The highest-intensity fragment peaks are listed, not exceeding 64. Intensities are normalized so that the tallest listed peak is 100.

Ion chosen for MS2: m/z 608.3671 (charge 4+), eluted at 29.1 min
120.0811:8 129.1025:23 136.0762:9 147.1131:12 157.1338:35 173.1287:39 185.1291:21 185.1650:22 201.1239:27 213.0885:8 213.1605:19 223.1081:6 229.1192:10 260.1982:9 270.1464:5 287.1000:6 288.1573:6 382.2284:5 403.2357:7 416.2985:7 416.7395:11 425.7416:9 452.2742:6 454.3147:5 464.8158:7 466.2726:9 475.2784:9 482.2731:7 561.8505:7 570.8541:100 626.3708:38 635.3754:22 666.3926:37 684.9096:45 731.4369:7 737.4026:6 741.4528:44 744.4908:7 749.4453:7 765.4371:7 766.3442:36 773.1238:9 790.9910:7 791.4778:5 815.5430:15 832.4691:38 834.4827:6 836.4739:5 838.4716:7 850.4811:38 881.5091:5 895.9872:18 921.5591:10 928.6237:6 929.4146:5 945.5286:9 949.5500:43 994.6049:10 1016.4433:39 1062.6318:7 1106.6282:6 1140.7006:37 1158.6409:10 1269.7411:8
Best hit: LAIRPDPSVLVEPDIAKDKILK
Assignment confidence: firm, 99%
Modified residues: none | Formula: C111H192N28O32 | Calculated monoisotopic mass: 2429.4257 Da | Error: +5.6 ppm | Matched intensity: 73% | Bond coverage: 14 of 21 | Source protein: Transcription termination factor FttA (fttA, Q6LZD5) | Protein positions: 60-81 | Species: Methanococcus maripaludis | Stretches of unproven order: I3-R4, P5-D6, P13-D14, A16-I20
Ion assignments: 147.1131 [y(1) +K] | 260.1982 [y(2) +L] | 815.5430 [y(7)] | 928.6237 [y(8) +I] | 464.8158 [y(8)++] | 1140.7006 [y(10) +PD] | 570.8541 [y(10)++] | 1269.7411 [y(11) +E] | 635.3754 [y(11)++] | 684.9096 [y(12)++ +V] | 741.4528 [y(13)++ +L] | 790.9910 [y(14)++ +V] | 749.4453 [y(20)+++] | 773.1238 [y(21)+++ +A] | 185.1291 [b(2) +LA] | 454.3147 [b(4) +IR] | 666.3926 [b(6) +PD] | 382.2284 [b(7)++ +P] | 850.4811 [b(8) +S] | 425.7416 [b(8)++] | 949.5500 [b(9) +V] | 475.2784 [b(9)++] | 1062.6318 [b(10) +L] | 129.1025 [y(1)-H2O] | 561.8505 [y(10)-H2O++] | 626.3708 [y(11)-H2O++] | 832.4691 [b(8)-H2O] | 416.7395 [b(8)-H2O++] | 466.2726 [b(9)-H2O++] | 157.1338 [a(2)] | 921.5591 [a(9)] | 185.1650 [int VL-CO] | 201.1239 [int VE-CO] | 213.0885 [int PD] | 213.1605 [int VL] | 229.1192 [int VE] | 482.2731 [int IRPD]

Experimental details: Species in the dataset: Nitratidesulfovibrio vulgaris str. Hildenborough and Methanococcus maripaludis S2. Conditions of this sample: treatment: monoculture; material: whole cells; medium: CCMA medium, anaerobic, 37 °C; time: stationary phase. The digestion used trypsin. Fragmentation was carried out by HCD, with Orbitrap Exploris 480 as the instrument.